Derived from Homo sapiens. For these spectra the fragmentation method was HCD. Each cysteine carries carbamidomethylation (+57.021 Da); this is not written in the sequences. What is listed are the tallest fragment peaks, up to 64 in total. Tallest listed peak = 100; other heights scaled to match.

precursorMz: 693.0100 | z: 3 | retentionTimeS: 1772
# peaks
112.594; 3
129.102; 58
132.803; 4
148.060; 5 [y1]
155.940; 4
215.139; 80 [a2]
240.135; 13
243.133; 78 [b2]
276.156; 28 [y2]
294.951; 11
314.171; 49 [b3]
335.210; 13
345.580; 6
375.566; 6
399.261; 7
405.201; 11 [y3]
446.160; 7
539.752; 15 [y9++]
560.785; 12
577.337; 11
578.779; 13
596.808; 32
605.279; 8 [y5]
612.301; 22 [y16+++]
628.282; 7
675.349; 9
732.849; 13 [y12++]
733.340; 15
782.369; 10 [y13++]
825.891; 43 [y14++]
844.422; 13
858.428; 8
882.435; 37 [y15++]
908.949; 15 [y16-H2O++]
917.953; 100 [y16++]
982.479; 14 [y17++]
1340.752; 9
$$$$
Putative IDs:
* LEALSVKEETKEDAEEKQ(+0.98)	0.99
PTMs: deamidation on Q18 | Theoretical neutral mass: 2076.0110 Da | Error: -1.4 ppm | Matched intensity: 67% | Backbone bonds with an ion: 11 of 17 | Protein match: Ran-specific GTPase-activating protein (RANBP1, P43487) | Precursor neutral mass: 2076.008 Da